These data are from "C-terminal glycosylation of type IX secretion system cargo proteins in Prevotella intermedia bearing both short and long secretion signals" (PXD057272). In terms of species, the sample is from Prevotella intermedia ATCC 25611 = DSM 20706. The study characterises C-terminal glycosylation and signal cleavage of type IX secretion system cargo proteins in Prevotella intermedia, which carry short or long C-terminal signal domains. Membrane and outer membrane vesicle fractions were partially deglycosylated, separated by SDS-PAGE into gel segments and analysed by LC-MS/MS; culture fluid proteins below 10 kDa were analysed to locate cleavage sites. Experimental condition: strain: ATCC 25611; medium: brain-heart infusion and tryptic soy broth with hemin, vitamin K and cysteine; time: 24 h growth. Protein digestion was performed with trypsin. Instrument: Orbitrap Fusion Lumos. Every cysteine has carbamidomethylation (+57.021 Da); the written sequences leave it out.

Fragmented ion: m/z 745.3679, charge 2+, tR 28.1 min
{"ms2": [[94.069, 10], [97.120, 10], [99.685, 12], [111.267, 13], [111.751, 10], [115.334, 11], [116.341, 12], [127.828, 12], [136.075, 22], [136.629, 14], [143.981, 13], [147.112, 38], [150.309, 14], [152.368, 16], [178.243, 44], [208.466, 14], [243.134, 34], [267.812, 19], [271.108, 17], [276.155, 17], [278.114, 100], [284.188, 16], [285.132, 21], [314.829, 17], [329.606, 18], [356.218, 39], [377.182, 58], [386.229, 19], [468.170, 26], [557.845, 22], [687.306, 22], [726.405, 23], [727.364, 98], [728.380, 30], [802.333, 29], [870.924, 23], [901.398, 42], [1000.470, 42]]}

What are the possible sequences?
YNVIVVDNHSSDK, 99%

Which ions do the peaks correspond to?
136.075 Imm-Y | 147.112 y1 | 278.114 b2 | 377.182 b3 | 687.306 y6 | 802.333 y7 | 901.398 y8 | 1000.470 y9

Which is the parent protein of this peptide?
Glycosyl transferase (CUB97_02280, A0A2M8M7L8), residues 282 to 294; the same sequence is also encoded elsewhere (other genes: 11).

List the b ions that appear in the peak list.
b2 and b3.

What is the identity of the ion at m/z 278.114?
m/z 278.114 is identified as b2, representing the first 2 residues (YN), charge 1+.

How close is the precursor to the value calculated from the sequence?
theoretical_mz=745.3677; error=+0.3 ppm.